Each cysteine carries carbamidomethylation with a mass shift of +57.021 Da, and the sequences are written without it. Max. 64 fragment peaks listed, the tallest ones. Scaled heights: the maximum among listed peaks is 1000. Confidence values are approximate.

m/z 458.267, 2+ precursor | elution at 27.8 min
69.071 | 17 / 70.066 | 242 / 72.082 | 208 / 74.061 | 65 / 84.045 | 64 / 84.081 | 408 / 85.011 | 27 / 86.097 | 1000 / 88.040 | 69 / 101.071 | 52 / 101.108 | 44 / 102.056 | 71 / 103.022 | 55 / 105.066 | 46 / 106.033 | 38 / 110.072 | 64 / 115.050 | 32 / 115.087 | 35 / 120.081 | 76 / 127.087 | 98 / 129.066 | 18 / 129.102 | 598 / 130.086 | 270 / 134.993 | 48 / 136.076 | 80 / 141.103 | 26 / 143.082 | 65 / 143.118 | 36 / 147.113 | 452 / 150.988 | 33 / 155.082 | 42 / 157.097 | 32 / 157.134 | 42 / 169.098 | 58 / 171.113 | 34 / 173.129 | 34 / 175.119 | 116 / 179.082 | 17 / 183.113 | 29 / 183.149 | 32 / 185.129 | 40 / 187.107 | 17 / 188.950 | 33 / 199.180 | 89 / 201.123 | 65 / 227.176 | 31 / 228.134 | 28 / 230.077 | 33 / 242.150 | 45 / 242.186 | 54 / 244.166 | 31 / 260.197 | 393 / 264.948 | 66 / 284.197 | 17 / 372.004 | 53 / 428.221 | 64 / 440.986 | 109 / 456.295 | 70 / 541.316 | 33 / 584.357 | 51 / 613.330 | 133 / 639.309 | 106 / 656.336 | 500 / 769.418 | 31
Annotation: 147.113 [y1+]; 260.197 [y2+]; 157.097 [b1+]; 428.221 [b3+]; 656.336 [b5+]; 769.418 [b6+]; 130.086 [y1-NH3+]; 242.186 [y2-H2O+]; 639.309 [b5-NH3+]; 129.102 [a1+]; 84.081 [immonium K-NH3]; 86.097 [immonium L/I]; 88.040 [immonium D]; 101.108 [immonium K]
Match: [Carbamyl]-IRDIDLK (leaning)
Observed mass: 914.519 Da

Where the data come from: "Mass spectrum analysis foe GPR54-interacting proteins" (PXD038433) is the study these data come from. Sample organism: Mus musculus. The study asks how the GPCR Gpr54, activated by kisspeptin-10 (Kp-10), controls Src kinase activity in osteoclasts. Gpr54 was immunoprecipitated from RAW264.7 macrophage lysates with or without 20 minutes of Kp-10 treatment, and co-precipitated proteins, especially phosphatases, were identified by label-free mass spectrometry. Sample conditions: strain: RAW264.7; material: macrophage cell line whole-cell lysate; time: 20 minutes; extract: anti-Gpr54 immunoprecipitation, on-bead tryptic digest. The protease here was trypsin. Acquisition details: instrument Q Exactive, fragmentation HCD.